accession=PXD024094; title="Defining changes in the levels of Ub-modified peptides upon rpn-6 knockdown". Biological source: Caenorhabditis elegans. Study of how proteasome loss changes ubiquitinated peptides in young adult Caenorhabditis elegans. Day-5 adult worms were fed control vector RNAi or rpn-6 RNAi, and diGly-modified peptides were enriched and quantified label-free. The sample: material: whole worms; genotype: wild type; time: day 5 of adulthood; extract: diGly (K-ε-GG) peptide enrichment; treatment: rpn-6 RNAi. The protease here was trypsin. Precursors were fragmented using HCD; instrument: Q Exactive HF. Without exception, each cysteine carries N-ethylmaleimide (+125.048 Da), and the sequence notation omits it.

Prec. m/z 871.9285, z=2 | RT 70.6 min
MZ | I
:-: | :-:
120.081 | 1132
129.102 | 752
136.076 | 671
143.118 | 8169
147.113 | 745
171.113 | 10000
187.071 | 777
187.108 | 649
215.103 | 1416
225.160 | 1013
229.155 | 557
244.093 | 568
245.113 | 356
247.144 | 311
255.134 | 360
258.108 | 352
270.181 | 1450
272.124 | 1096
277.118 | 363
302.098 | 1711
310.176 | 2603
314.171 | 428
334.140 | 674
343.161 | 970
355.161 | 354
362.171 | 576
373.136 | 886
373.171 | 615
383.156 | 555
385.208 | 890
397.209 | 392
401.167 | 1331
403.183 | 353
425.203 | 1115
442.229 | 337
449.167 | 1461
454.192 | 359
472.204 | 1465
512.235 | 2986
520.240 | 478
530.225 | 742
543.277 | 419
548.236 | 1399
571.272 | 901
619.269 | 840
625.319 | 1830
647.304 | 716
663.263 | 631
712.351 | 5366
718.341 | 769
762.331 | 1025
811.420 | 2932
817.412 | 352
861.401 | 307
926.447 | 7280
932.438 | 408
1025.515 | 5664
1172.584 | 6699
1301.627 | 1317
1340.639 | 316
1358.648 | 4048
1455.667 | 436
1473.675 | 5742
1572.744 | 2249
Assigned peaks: imm(F) at 120.081 | y1-H2O at 129.102 | imm(Y) at 136.076 | a2 at 143.118 | y1 at 147.113 | b2 at 171.113 | internal GE at 187.071 | internal VS at 187.108 | internal VD at 215.103 | internal FV at 247.144 | b3 at 270.181 | internal VDG at 272.124 | internal EF at 277.118 | internal DGE at 302.098 | y2 at 310.176 | internal VVD at 314.171 | internal GEF at 334.140 | internal FVD at 362.171 | b4 at 385.208 | internal VDGE at 401.167 | internal SLSD at 403.183 | y3 at 425.203 | b5 at 442.229 | internal DGEF at 449.167 | y4 at 512.235 | a6 at 543.277 | b6 at 571.272 | y5 at 625.319 | y6 at 712.351 | b7 at 718.341 | y7 at 811.420 | b8 at 817.412 | y8 at 926.447 | b9 at 932.438 | y9 at 1025.515 | y10 at 1172.584 | y11 at 1301.627 | y12-H2O at 1340.639 | y12 at 1358.648 | y13-H2O at 1455.667 | y13 at 1473.675 | y14 at 1572.744
Proposed sequence: AVVDGEFVDVSLSDYK, 99%
Molecular formula: C78H119N17O28
Precursor mass error: +0.8 ppm
Bond coverage: 14 of 15
Precursor neutral mass: 1741.842 Da